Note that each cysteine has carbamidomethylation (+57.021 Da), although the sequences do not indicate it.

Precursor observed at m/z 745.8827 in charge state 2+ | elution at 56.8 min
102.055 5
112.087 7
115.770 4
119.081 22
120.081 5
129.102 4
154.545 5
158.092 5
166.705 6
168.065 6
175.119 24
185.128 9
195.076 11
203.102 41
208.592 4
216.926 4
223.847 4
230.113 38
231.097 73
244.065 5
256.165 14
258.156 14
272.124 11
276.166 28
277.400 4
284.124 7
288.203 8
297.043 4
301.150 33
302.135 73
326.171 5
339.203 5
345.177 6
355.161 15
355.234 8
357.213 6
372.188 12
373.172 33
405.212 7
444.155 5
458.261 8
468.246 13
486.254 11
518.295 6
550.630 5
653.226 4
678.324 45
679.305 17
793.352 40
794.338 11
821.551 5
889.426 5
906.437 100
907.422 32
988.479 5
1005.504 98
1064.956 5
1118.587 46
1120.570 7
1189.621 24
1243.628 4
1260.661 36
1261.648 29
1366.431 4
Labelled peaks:
906.437: y7
1005.504: y8
231.097: b2
302.135: b3
1118.587: y9
678.324: y5
203.102: a2
793.352: y6
1260.661: y11
373.172: b4
276.166: y2
175.119: y1
1189.621: y10
355.161: b4-18
256.165: int AAL
258.156: y2-18
468.246: b5-18
486.254: b5
272.124: int Q[Deamidated]AA
185.128: int AL
458.261: a5
355.234: int AALV
284.124: b3-18
405.212: y3
112.087: imm R-17
345.177: a4
518.295: y4
158.092: y1-17
988.479: y8-17
102.055: imm E
1243.628: y11-17
Plausible peptides:
1. TQ[Deamidated]AALVLDCLETR, probability 0.99
Mods: deamidation on Q2 | Molecular formula: C62H107N17O23S | Monoisotopic mass: 1489.7446 Da | Mass error: +4.2 ppm | Intensity explained: 71% | Cleavages seen: 11 of 12 | Protein match: Formimidoyltransferase-cyclodeaminase (FTCD, O95954) | Protein positions: 527-539 | Species: Homo sapiens | Measured neutral mass: 1489.751 Da | Residues whose order the peaks leave open: T1-Q2

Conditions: This sample is of Homo sapiens origin. Conditions of this sample: clinical group: histologically normal; time: adult; material: kidney; extract: basic reversed-phase peptide fractionation; method: basic reversed-phase fractionation, LTQ Orbitrap Velos; fraction: 09. The proteins underwent trypsin digestion. Fragmented using HCD.